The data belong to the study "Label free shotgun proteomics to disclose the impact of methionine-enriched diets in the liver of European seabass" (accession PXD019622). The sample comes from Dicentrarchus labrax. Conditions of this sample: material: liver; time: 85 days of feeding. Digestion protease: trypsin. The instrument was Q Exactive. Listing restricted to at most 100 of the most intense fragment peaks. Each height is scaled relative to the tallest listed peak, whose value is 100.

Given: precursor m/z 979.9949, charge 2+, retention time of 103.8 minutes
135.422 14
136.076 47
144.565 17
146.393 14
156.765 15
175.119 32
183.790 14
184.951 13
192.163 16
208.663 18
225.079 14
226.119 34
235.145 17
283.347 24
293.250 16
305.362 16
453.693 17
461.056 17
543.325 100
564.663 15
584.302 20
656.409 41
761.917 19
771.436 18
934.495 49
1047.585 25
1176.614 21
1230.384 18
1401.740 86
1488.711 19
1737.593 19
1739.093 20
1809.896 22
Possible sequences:
1. AGVSQDPQEIYDIPASLR 90%
Mods: none
Chemical formula: C85H135N23O30
Calculated monoisotopic mass: 1957.9745 Da
Intensity explained: 53%
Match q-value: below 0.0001
Protein match: Breast cancer anti-estrogen resistance protein 1 (bcar1, A0A8C4GPX5)
Protein positions: 434-451
Ions assigned: y1 at 175.119, y5 at 543.325, y6 at 656.409, y7 at 771.436, y8 at 934.495, y9 at 1047.585, y10 at 1176.614, y12 at 1401.740, int(PQ) at 226.119, immonium Y at 136.076